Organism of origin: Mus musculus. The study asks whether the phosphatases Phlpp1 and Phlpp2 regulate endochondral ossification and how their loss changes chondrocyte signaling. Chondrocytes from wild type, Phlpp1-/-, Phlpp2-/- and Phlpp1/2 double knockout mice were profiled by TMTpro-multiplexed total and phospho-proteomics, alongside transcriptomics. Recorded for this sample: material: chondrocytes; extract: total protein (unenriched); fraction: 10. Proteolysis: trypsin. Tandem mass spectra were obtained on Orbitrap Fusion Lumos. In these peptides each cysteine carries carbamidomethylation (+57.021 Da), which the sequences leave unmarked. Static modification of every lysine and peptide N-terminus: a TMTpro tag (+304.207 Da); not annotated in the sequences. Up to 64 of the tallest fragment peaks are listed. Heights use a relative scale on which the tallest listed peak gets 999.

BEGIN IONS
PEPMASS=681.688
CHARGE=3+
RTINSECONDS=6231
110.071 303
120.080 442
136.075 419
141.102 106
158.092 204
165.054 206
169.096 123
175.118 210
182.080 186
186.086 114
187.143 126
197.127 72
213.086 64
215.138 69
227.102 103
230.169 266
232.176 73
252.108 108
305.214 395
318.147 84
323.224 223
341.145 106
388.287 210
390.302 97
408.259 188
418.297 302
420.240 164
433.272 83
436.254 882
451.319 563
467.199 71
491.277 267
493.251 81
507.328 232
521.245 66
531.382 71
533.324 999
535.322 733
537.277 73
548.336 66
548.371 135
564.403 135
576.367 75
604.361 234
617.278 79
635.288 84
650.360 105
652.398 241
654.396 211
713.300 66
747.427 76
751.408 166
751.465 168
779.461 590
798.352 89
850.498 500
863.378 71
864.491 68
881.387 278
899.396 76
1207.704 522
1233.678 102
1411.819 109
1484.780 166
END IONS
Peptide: LDFVAPATGGHNYTLY
Assignment confidence: 80%
Close rivals: other 20%
Measured neutral mass: 2042.042 Da
Peak labels:
- immonium H, 110.071
- immonium F, 120.080
- immonium Y, 136.075
- y1, 182.080
- int GGH, 252.108
- tag ion, 305.214
- a1, 390.302
- b1, 418.297
- int PATGGH, 521.245
- b2, 533.324
- a3, 652.398
- a4, 751.465
- b4, 779.461
- b5, 850.498
- b10, 1233.678
- b12, 1484.780